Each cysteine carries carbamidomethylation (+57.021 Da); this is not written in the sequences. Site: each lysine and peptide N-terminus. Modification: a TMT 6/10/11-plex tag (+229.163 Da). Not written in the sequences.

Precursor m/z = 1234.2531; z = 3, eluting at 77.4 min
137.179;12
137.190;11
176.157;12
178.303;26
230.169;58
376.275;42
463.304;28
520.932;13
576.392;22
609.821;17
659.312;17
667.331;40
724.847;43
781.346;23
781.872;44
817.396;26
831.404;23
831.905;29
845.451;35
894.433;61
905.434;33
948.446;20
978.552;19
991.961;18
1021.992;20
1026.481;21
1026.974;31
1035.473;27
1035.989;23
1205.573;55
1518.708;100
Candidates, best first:
  NGEESKDDDNVFSSSLPSEPVDISTAMSER (0.90)
Modified residues: only the fixed ones
Bond coverage: 13 of 29
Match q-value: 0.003
From protein: Protein SON (Son, Q9QX47)
Position in protein: 2219-2248
Organism: Mus musculus
Measured neutral mass: 3699.737 Da
Stretches of unproven order: N1-E4, S5-D7, F12-S13, P17-E19, P20-D22, S24-R30
Assignments: cleaved tag (230.169), b7(2+) (609.821), b4 (659.312), b8(2+) (667.331), b9(2+) (724.847), y7 (781.346), b10(2+) (781.872), b11(2+) (831.404), b11(2+) iso1 (831.905), y8 (894.433), b13(2+) (948.446), b14(2+) (991.961), b15-H2O(2+) (1026.481), b15-NH3(2+) (1026.974), b15(2+) (1035.473), y11 (1205.573), y14 (1518.708)

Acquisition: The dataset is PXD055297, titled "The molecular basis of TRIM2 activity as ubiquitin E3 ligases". Species listed for the study: Homo sapiens and Mus musculus. Digestion enzyme: trypsin. Fragmentation type: HCD.